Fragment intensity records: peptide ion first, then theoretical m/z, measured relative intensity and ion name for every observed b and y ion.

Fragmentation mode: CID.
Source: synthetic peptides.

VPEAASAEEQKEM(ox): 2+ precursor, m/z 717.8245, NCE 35
(295.096,60) = y2,
(326.171,90) = b3,
(397.208,110) = b4,
(405.171,20) = y6^2,
(423.191,270) = y3,
(440.689,160) = y7^2,
(468.245,210) = b5,
(484.205,10) = y8^2,
(519.724,20) = y9^2,
(551.249,210) = y4,
(555.277,80) = b6,
(570.780,40) = b11^2,
(619.764,20) = y11^2,
(626.314,290) = b7,
(635.302,310) = b12^2,
(668.290,850) = y12^2,
(680.292,320) = y5,
(755.357,190) = b8,
(809.335,510) = y6,
(880.372,540) = y7,
(884.400,220) = b9,
(967.404,1000) = y8,
(1012.458,270) = b10,
(1038.441,410) = y9,
(1109.478,330) = y10,
(1140.553,230) = b11,
(1238.521,190) = y11,
(1269.596,200) = b12,
(1335.573,20) = y12

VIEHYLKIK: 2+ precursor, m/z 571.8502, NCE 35
(213.160,250) = b2,
(240.134,17) = b4^2,
(260.197,217) = y2,
(342.202,67) = b3,
(388.292,183) = y3,
(401.253,350) = y6^2,
(442.255,67) = b7^2,
(465.774,700) = y7^2,
(479.261,250) = b4,
(498.797,267) = b8^2,
(501.376,300) = y4,
(522.316,550) = y8^2,
(642.325,333) = b5,
(664.439,650) = y5,
(755.409,450) = b6,
(801.498,733) = y6,
(883.504,367) = b7,
(930.541,1000) = y7,
(996.588,583) = b8,
(1043.625,50) = y8

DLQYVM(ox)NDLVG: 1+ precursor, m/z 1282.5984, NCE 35
(619.309,20) = b5,
(664.297,30) = y6,
(763.365,10) = y7,
(766.344,20) = b6,
(880.387,20) = b7,
(926.429,20) = y8,
(995.414,70) = b8,
(1054.487,20) = y9,
(1108.498,320) = b9,
(1207.566,1000) = b10

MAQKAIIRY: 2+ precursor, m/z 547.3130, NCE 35
(182.081,140) = y1,
(203.085,60) = b2,
(282.679,250) = y4^2,
(331.143,180) = b3,
(338.182,190) = y2,
(378.725,10) = b7^2,
(382.245,40) = y6^2,
(446.274,120) = y7^2,
(451.266,280) = y3,
(456.776,680) = b8^2,
(459.238,90) = b4,
(481.793,320) = y8^2,
(530.276,200) = b5,
(564.350,380) = y4,
(635.388,1000) = y5,
(643.360,80) = b6,
(756.444,70) = b7,
(763.482,500) = y6,
(891.541,120) = y7,
(912.545,110) = b8,
(962.578,40) = y8

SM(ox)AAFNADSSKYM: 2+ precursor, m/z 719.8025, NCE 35
(235.075,63) = b2,
(306.112,159) = b3,
(313.122,270) = y2,
(377.149,127) = b4,
(441.217,111) = y3,
(458.197,79) = y8^2,
(524.217,381) = b5,
(528.249,95) = y4,
(531.732,63) = y9^2,
(563.745,95) = b11^2,
(602.769,16) = y11^2,
(615.281,190) = y5,
(638.260,111) = b6,
(645.277,778) = b12^2,
(676.286,32) = y12^2,
(709.297,79) = b7,
(730.308,143) = y6,
(801.345,175) = y7,
(824.324,143) = b8,
(911.356,63) = b9,
(915.388,1000) = y8,
(998.388,127) = b10,
(1062.456,397) = y9,
(1126.483,619) = b11,
(1133.493,206) = y10,
(1204.530,317) = y11,
(1289.547,63) = b12

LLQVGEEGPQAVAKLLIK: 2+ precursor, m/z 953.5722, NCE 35
(355.234,180) = b3,
(373.281,90) = y3,
(454.302,90) = b4,
(486.365,140) = y4,
(492.334,20) = y9^2,
(511.324,40) = b5,
(540.861,20) = y10^2,
(569.371,40) = y11^2,
(614.460,80) = y5,
(633.893,60) = y12^2,
(640.366,90) = b6,
(685.497,240) = y6,
(698.414,50) = y13^2,
(710.893,60) = b14^2,
(726.925,80) = y14^2,
(767.435,160) = b15^2,
(769.409,130) = b7,
(776.459,500) = y15^2,
(784.565,130) = y7,
(823.977,140) = b16^2,
(826.430,100) = b8,
(840.488,310) = y16^2,
(855.603,150) = y8,
(880.519,120) = b17^2,
(897.030,100) = y17^2,
(923.483,30) = b9,
(1051.542,40) = b10,
(1080.714,470) = y10,
(1122.579,100) = b11,
(1137.735,1000) = y11,
(1221.647,170) = b12,
(1266.778,470) = y12,
(1292.684,130) = b13,
(1395.821,150) = y13,
(1420.779,30) = b14,
(1452.842,530) = y14,
(1533.864,120) = b15,
(1551.911,210) = y15,
(1646.948,180) = b16,
(1679.969,10) = y16,
(1760.032,80) = b17

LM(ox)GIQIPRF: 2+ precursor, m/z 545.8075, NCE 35
(166.086,90) = y1,
(261.127,140) = b2,
(266.666,20) = y4^2,
(318.148,100) = b3,
(322.187,80) = y2,
(330.695,20) = y5^2,
(387.237,30) = y6^2,
(415.748,90) = y7^2,
(419.240,1000) = y3,
(431.232,230) = b4,
(463.268,700) = b8^2,
(489.266,160) = y8^2,
(532.324,460) = y4,
(559.291,110) = b5,
(660.383,590) = y5,
(672.375,430) = b6,
(769.428,60) = b7,
(773.467,60) = y6,
(830.488,860) = y7,
(925.529,190) = b8,
(977.524,30) = y8